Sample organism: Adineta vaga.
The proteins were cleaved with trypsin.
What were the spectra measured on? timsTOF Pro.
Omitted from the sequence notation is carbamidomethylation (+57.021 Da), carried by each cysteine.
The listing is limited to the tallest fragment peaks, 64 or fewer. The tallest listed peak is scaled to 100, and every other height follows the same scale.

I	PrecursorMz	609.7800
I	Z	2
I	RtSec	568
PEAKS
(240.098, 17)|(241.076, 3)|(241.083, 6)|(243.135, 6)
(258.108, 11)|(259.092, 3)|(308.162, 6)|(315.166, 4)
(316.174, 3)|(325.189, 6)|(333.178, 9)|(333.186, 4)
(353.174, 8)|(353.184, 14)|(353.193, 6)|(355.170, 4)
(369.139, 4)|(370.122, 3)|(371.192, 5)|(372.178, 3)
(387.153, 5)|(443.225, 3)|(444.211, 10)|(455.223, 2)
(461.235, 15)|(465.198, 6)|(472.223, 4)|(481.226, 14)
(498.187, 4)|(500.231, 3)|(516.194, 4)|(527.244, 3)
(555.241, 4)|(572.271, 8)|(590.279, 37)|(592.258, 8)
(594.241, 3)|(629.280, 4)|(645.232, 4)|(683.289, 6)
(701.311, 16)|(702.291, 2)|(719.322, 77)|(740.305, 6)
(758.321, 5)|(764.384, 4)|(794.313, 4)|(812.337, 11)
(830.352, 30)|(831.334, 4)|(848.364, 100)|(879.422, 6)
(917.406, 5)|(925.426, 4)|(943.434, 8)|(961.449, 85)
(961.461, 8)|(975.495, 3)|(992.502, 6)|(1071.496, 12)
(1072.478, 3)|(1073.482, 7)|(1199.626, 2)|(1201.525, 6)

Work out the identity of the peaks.
m/z 333.178: y3+ +EGK
m/z 461.235: y4+ +Q
m/z 590.279: y5+ +E
m/z 719.322: y6+ +E
m/z 848.364: y7+ +E
m/z 961.449: y8+ +L
m/z 481.226: y8++
m/z 258.108: b2+ +EQ
m/z 371.192: b3+ +L
m/z 500.231: b4+ +E
m/z 629.280: b5+ +E
m/z 758.321: b6+ +E
m/z 315.166: y3-H2O+
m/z 443.225: y4-H2O+
m/z 444.211: y4-NH3+
m/z 572.271: y5-H2O+
m/z 701.311: y6-H2O+
m/z 702.291: y6-NH3+
m/z 830.352: y7-H2O+
m/z 831.334: y7-NH3+
m/z 943.434: y8-H2O+
m/z 472.223: y8-H2O++
m/z 1071.496: y9-H2O+
m/z 1072.478: y9-NH3+
m/z 240.098: b2-H2O+
m/z 241.083: b2-NH3+
m/z 353.184: b3-H2O+
m/z 740.305: b6-H2O+
m/z 243.135: int LE
m/z 259.092: int EE
m/z 369.139: int EEQ-H2O
m/z 372.178: int LEE
m/z 387.153: int EEQ
m/z 516.194: int EEEQ

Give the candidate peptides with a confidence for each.
EQLEEEQEGK
Estimated probability: 0.99
Competing matches: -

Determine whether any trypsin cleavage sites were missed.
No missed sites.

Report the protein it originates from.
Myosin heavy chain (EDS130_LOCUS23763, A0A814UHK3, Adineta ricciae), residues 1380 to 1389; it is shared, with other genes numbering 4.

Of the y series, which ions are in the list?
y3, y4, y5, y6, y7 and y8.

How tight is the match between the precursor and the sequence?
Error +3.5 ppm vs. calculated m/z 609.7779.